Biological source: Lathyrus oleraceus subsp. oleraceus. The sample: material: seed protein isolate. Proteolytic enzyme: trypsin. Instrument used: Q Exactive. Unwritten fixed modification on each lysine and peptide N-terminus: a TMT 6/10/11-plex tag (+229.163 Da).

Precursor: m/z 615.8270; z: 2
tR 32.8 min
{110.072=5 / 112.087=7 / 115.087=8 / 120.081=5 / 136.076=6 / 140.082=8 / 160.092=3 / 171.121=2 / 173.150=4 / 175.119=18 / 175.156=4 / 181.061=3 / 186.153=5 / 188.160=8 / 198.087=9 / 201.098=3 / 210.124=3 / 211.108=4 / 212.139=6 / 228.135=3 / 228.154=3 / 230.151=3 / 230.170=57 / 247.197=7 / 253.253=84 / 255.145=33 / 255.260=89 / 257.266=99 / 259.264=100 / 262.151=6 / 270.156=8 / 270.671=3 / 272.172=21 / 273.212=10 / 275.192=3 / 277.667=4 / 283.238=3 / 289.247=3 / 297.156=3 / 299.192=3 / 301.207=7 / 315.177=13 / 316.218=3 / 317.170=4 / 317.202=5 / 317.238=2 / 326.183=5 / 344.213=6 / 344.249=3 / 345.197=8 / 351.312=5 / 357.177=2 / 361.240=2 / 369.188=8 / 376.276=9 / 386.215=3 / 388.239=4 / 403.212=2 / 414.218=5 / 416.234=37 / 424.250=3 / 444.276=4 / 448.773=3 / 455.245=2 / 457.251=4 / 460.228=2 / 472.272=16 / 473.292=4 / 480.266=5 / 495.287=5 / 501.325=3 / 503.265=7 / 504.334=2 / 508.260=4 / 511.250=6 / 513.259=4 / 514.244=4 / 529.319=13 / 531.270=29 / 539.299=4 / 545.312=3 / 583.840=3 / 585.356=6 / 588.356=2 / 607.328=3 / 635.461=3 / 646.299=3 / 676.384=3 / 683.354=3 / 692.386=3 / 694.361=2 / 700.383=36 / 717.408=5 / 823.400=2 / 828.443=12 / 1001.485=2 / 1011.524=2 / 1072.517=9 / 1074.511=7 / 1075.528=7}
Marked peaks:
  175.119 y1
  272.172 y2
  403.212 y3
  531.270 y4
  646.299 y5
  344.213 b1
  472.272 b2
  585.356 b3
  700.383 b4
  828.443 b5
  255.145 y2-NH3
  513.259 y4-H2O
  514.244 y4-NH3
  455.245 b2-NH3
  683.354 b4-NH3
  316.218 a1
  444.276 a2
  112.087 imm(R-NH3)
  230.170 tag ion
Best candidate: NQLDQMPR
Reliability: 99%
Monoisotopic mass: 1229.6389 Da | Precursor error: +0.4 ppm | Bonds covered: 7 of 7 | Observed mass: 1229.639 Da